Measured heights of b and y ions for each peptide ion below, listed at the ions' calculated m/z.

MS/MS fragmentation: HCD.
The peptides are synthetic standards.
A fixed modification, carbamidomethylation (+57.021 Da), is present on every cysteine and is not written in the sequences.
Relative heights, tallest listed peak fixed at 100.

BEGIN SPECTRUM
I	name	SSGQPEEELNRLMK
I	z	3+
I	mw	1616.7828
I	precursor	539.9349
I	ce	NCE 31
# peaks
- 147.113=10 y1
- 175.071=17 b2
- 232.093=1 b3
- 278.153=3 y2
- 360.151=4 b4
- 452.258=1 y7++
- 516.779=4 y8++
- 581.300=3 y9++
- 629.827=100 y10++
- 661.381=4 y5
- 693.856=2 y11++
- 722.367=22 y12++
- 765.883=6 y13++
- 774.465=3 y6
- 903.508=4 y7
- 1032.551=7 y8
- 1161.593=3 y9
- 1258.646=6 y10
END SPECTRUM

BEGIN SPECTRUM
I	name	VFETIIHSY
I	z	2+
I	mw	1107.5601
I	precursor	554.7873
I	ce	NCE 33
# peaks
- 182.081=9 y1
- 247.144=48 b2
- 269.113=9 y2
- 316.674=2 y5++
- 376.187=5 b3
- 406.172=100 y3
- 477.234=3 b4
- 505.253=2 y8++
- 519.256=30 y4
- 632.340=12 y5
- 733.388=39 y6
- 862.430=54 y7
- 1009.499=22 y8
END SPECTRUM

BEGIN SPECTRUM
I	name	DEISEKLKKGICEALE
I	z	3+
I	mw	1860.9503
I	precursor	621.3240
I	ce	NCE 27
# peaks
- 148.060=80 y1
- 245.077=54 b2
- 261.145=27 y2
- 358.161=7 b3
- 445.193=3 b4
- 644.868=2 y11++
- 701.374=2 b12++
- 709.390=3 y12++
- 752.906=24 y13++
- 765.895=10 b13++
- 801.414=100 b14++
- 809.448=30 y14++
- 815.415=4 b7
- 857.956=94 b15++
- 919.455=1 y8
- 943.509=2 b8
END SPECTRUM

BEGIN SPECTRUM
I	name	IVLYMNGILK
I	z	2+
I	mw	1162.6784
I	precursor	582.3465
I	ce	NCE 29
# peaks
- 147.113=4 y1
- 213.160=50 b2
- 260.197=3 y2
- 326.244=8 b3
- 419.728=1 y7++
- 430.302=3 y4
- 476.270=4 y8++
- 544.345=6 y5
- 675.386=22 y6
- 838.449=42 y7
- 951.533=100 y8
- 1050.602=12 y9
END SPECTRUM

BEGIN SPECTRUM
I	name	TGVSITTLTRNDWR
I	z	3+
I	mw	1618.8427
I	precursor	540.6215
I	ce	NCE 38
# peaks
- 159.076=18 b2
- 175.119=14 y1
- 258.145=4 b3
- 345.177=3 b4
- 361.198=100 y2
- 480.754=1 y7++
- 531.278=2 y8++
- 581.802=9 y9++
- 590.268=2 y4
- 638.344=6 y10++
- 681.860=32 y11++
- 731.394=6 y12++
- 759.905=7 y13++
- 773.440=2 b8
END SPECTRUM

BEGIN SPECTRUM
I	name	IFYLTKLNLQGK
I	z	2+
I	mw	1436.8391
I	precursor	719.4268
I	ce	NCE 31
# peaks
- 147.113=37 y1
- 204.134=38 y2
- 261.160=100 b2
- 332.193=14 y3
- 424.223=50 b3
- 445.277=10 y4
- 451.277=8 y8++
- 497.292=11 b8++
- 507.819=8 y9++
- 559.320=17 y5
- 589.351=61 y10++
- 638.355=6 b5
- 662.885=44 y11++
- 672.404=32 y6
- 800.499=30 y7
- 901.547=76 y8
- 993.577=11 b8
- 1014.631=44 y9
- 1177.694=50 y10
END SPECTRUM

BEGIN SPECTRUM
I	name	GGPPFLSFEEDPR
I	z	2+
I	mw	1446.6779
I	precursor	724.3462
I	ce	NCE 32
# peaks
- 175.119=7 y1
- 212.103=7 b3
- 272.172=100 y2
- 309.156=2 b4
- 387.199=1 y3
- 456.224=4 b5
- 569.308=6 b6
- 618.798=2 y10++
- 645.284=1 y5
- 656.340=1 b7
- 667.325=13 y11++
- 792.352=5 y6
- 879.384=19 y7
- 992.468=9 y8
- 1139.537=7 y9
- 1236.589=23 y10
END SPECTRUM

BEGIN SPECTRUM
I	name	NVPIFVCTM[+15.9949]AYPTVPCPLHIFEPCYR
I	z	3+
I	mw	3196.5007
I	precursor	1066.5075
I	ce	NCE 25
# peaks
- 214.119=33 b2
- 311.171=13 b3
- 571.324=7 b5
- 595.266=20 y4
- 670.392=20 b6
- 794.874=87 y12++
- 943.458=100 y15++
- 984.461=13 y7
- 1024.990=20 y16++
- 1060.508=33 y17++
- 1134.026=13 y18++
- 1184.550=33 y19++
- 1264.565=67 y20++
- 1314.099=33 y21++
- 1387.634=40 y22++
- 1492.702=80 y24++
- 1588.740=27 y12
END SPECTRUM